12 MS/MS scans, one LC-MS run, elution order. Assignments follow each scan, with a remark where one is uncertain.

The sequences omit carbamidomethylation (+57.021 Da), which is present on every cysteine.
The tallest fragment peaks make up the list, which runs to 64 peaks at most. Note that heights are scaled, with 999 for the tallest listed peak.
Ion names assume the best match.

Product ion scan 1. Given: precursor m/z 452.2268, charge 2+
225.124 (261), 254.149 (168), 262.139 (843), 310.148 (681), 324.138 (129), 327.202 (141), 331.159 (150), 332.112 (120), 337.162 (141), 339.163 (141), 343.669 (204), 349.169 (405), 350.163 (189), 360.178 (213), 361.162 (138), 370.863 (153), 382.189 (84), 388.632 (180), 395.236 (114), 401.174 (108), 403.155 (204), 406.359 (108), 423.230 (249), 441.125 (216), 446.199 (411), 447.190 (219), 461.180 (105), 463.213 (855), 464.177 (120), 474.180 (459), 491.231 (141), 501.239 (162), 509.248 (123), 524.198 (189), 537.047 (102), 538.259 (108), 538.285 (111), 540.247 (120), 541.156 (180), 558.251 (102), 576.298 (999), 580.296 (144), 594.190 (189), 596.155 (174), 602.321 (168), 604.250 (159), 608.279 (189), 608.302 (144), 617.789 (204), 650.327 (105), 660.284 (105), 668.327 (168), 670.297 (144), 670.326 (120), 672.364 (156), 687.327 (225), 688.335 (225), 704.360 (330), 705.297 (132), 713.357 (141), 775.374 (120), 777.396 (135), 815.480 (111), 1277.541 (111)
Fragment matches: 262.139 -> y2 | 310.148 -> b3-H2O | 331.159 -> y3-H2O | 349.169 -> y3 | 423.230 -> b4-H2O | 463.213 -> y4 | 538.259 -> b5-NH3 | 576.298 -> y5 | 687.327 -> y6-NH3 | 704.360 -> y6
Peptide candidates: {"QAQLNSDK": "90%"}
Formula: C36H62N12O15
Theoretical neutral mass: 902.4458 Da
Error: -7.4 ppm
Measured neutral mass: 902.439 Da

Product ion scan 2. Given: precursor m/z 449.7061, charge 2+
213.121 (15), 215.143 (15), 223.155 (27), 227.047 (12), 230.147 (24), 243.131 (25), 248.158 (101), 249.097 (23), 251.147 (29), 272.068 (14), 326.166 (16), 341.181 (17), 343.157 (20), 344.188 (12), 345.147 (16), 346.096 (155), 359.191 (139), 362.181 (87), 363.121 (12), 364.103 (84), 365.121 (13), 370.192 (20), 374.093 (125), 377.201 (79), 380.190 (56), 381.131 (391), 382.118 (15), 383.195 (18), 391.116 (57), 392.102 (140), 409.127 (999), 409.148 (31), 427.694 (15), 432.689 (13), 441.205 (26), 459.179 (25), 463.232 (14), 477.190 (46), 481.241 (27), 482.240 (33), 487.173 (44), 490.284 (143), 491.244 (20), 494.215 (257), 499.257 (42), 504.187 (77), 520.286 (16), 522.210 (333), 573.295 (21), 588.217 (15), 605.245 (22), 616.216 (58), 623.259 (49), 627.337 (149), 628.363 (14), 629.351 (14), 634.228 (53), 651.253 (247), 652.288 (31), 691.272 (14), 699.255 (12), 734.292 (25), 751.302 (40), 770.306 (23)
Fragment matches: none
Peptide candidates: no confident match
Measured neutral mass: 897.398 Da

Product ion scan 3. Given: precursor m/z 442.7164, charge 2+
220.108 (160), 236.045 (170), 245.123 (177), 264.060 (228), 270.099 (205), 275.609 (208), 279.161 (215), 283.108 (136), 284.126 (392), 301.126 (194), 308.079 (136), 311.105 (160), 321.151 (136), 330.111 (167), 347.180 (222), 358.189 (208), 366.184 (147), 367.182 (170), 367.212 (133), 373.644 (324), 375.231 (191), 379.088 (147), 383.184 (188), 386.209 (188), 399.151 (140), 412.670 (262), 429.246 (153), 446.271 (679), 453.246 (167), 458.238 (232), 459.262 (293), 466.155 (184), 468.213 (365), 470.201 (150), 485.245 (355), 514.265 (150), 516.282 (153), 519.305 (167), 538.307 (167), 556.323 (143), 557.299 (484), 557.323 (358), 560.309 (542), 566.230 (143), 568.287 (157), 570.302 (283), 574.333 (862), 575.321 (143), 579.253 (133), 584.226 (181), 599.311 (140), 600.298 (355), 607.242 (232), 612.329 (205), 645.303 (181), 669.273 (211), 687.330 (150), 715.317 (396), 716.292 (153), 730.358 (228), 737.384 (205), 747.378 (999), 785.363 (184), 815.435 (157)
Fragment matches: 245.123 -> y2-NH3 | 279.161 -> y5-NH3++ | 283.108 -> a2 | 311.105 -> b2 | 375.231 -> y3 | 429.246 -> y4-NH3 | 446.271 -> y4 | 556.323 -> y5-H2O | 557.299 -> y5-NH3 | 574.333 -> y5 | 737.384 -> y6
Peptide candidates: {"M[Oxidation]YQALSR": "70%"}
Measured neutral mass: 883.418 Da

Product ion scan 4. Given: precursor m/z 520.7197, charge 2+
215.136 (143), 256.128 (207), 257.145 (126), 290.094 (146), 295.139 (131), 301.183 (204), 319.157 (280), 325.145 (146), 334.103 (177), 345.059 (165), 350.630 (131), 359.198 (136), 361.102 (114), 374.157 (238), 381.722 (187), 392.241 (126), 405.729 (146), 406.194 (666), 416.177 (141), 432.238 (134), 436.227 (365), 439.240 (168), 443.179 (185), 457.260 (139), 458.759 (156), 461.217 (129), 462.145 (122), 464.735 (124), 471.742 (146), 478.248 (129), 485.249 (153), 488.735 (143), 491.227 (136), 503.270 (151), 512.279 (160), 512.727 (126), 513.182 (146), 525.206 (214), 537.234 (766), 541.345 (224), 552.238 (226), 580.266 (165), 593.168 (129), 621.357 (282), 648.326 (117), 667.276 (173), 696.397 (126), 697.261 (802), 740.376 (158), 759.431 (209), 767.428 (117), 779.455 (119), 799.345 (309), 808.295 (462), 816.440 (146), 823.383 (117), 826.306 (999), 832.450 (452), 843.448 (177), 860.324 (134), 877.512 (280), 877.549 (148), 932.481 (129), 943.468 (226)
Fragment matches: 215.136 -> b2 | 319.157 -> y3 | 334.103 -> internal-MSD | 406.194 -> y4 | 537.234 -> y5 | 697.261 -> y6 | 808.295 -> y7-H2O | 826.306 -> y7
Peptide candidates: {"TIECMSDGK": "85%"}
Formula: C40H69N11O17S2
Theoretical neutral mass: 1039.4314 Da
Error: -6.3 ppm
From protein: E-selectin-like (LOC109079627, A0A9Q9VPI6)
Measured neutral mass: 1039.425 Da

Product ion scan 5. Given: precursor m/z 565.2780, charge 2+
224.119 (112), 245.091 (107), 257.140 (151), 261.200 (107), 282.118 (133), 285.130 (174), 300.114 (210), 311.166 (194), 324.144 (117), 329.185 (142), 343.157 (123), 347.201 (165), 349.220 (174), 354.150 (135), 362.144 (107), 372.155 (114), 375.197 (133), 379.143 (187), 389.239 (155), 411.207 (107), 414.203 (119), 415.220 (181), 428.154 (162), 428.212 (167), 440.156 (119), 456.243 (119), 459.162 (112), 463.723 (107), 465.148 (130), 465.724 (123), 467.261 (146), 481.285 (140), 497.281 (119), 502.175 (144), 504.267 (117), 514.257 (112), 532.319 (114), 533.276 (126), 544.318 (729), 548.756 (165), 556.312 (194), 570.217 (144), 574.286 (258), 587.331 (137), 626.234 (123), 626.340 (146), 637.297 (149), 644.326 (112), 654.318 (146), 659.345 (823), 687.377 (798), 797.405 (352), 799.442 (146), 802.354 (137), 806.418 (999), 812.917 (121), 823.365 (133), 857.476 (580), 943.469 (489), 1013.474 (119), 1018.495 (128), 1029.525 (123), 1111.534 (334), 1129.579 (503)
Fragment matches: 324.144 -> b2 | 463.723 -> y7-NH3++ | 544.318 -> y4 | 659.345 -> y5 | 806.418 -> y6 | 943.469 -> y7
Peptide candidates: {"WHFDIQQR": "85%"}
Formula: C52H72N16O13
Theoretical neutral mass: 1128.5465 Da
Error: -4.4 ppm
Measured neutral mass: 1128.541 Da

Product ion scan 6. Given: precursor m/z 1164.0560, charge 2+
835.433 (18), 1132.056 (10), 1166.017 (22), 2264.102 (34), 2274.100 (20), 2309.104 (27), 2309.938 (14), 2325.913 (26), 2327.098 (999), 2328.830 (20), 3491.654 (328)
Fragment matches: 835.433 -> y7 | 1132.056 -> p-CH4SO++ | 2327.098 -> p
Peptide candidates: {"GGEESQM[Oxidation]YLIRPDPLSMPYK": "55%"}
Measured neutral mass: 2326.097 Da

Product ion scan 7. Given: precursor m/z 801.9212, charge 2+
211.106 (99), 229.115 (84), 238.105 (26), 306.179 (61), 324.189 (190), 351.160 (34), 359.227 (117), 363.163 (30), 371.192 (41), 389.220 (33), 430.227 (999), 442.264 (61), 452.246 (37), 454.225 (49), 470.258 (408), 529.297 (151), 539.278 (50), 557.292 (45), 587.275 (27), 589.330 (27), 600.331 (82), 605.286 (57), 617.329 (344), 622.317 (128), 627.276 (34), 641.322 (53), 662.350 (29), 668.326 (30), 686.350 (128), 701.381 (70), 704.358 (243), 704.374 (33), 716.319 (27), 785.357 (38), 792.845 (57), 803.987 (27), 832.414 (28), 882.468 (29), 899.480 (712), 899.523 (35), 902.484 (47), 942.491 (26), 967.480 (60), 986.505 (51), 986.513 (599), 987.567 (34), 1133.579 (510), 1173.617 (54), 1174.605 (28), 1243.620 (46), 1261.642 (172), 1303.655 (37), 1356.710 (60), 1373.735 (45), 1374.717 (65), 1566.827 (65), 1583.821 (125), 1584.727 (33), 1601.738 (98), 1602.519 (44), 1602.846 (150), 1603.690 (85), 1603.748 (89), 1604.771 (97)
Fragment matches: none
Peptide candidates: not identified
Measured neutral mass: 1601.828 Da

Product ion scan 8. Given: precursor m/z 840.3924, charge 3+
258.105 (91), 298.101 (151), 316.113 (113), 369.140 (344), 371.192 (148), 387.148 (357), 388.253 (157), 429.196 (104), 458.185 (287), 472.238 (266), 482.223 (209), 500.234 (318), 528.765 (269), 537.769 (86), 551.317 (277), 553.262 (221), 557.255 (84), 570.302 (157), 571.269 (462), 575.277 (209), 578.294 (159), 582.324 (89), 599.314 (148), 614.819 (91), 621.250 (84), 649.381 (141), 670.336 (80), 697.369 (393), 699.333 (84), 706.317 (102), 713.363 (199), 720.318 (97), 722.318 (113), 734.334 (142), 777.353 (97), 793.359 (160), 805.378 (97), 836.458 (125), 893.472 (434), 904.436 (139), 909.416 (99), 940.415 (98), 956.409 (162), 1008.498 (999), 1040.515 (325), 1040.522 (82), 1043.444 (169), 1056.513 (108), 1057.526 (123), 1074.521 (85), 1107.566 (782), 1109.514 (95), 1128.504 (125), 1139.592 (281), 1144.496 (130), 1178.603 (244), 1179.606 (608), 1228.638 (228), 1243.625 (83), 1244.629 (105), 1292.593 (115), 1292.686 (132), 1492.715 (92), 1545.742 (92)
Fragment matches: 575.277 -> y5 | 599.314 -> b5 | 713.363 -> b6 | 722.318 -> y6 | 793.359 -> y7 | 956.409 -> y8 | 1043.444 -> y9 | 1056.513 -> b9-H2O | 1074.521 -> b9 | 1144.496 -> y10 | 1244.629 -> b11 | 1545.742 -> b14-H2O
Peptide candidates: {"LPQM[Oxidation]INPYTVAMTSYAM[Oxidation]ANENK": "60%", "LPQMINPYTVAM[Oxidation]TSYAM[Oxidation]ANENK": "25%"}
Measured neutral mass: 2518.155 Da
Likely co-fragmented peptide: EADALAVDGGEVYIAGK/2 at m/z 839.42, with 316.113 -> b3 | 387.148 -> b4 | 388.253 -> y4 | 500.234 -> b5 | 551.317 -> y5 | 571.269 -> b6 | 670.336 -> b7 | 893.472 -> y9 | 1008.498 -> y10 | 1107.566 -> y11 | 1178.603 -> y12

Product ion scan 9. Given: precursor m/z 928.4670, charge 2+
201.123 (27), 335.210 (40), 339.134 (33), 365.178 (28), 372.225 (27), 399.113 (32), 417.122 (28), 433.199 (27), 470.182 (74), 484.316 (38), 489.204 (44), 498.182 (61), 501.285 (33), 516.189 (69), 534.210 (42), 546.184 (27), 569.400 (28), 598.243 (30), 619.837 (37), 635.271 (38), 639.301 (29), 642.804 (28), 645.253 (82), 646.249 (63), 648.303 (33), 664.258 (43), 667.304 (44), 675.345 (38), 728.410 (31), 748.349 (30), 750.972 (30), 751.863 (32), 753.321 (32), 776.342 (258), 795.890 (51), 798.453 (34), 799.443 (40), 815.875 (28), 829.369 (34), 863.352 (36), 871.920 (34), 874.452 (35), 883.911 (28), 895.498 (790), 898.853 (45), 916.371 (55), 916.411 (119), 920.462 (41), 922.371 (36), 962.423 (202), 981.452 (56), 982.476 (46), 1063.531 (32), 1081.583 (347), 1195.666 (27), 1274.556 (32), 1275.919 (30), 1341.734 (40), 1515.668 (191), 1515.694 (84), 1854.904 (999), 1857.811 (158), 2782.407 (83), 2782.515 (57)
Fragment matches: 372.225 -> y3 | 399.113 -> b4-NH3 | 498.182 -> b5-NH3 | 645.253 -> b6-NH3 | 798.453 -> y7 | 895.498 -> y8 | 1081.583 -> y9 | 1341.734 -> y11
Peptide candidates: {"ENGDVFLWPAVQQQPK": "60%"}
Measured neutral mass: 1854.919 Da

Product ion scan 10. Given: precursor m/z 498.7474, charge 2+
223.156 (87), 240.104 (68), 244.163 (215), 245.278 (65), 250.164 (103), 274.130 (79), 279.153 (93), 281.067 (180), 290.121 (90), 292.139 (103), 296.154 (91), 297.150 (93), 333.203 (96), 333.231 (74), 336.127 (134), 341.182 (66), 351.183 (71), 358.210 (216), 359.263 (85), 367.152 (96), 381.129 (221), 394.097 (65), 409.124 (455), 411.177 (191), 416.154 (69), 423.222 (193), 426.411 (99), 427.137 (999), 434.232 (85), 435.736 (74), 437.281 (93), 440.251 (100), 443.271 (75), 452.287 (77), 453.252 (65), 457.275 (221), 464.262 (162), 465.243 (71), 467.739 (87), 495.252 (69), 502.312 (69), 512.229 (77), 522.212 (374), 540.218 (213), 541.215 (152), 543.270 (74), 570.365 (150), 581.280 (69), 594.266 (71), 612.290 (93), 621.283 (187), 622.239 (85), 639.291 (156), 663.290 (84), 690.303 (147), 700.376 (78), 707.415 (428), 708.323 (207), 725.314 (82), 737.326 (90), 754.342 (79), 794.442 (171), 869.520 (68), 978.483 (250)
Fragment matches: none
Peptide candidates: unassigned
Measured neutral mass: 995.480 Da

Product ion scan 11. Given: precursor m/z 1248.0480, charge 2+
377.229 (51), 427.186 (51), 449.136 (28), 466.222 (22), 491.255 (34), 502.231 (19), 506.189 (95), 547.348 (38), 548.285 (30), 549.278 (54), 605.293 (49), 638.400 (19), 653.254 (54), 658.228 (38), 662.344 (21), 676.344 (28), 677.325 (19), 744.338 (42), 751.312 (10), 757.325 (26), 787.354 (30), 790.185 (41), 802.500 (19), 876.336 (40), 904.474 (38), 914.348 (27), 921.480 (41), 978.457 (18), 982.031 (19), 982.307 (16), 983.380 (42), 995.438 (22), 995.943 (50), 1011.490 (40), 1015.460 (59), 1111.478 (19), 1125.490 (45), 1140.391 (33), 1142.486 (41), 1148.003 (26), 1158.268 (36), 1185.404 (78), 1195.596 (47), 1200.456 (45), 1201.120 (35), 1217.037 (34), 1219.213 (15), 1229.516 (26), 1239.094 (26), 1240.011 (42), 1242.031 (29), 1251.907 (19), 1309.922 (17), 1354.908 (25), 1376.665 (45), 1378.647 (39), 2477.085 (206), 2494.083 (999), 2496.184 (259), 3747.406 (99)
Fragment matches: 491.255 -> y4 | 506.189 -> b5 | 548.285 -> y5 | 605.293 -> y6 | 653.254 -> b6 | 676.344 -> y7 | 978.457 -> y10 | 995.438 -> y19++ | 995.943 -> y19++ isotope
Peptide candidates: {"DSM[Oxidation]GVFTDAGLMFESNTAGGTNTR": "90%"}
Formula: C102H159N29O40S2
Theoretical neutral mass: 2494.0741 Da
Error: +3.0 ppm
Measured neutral mass: 2494.081 Da

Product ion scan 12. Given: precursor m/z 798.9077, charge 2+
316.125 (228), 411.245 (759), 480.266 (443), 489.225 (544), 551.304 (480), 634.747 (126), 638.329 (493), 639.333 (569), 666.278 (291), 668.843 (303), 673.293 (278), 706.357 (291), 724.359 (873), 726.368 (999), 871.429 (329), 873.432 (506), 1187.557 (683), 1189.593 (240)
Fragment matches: none
Peptide candidates: not identified
Measured neutral mass: 1595.801 Da

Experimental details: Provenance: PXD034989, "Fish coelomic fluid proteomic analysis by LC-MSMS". Proteolysis: trypsin. Measurements were performed with timsTOF Pro as the instrument.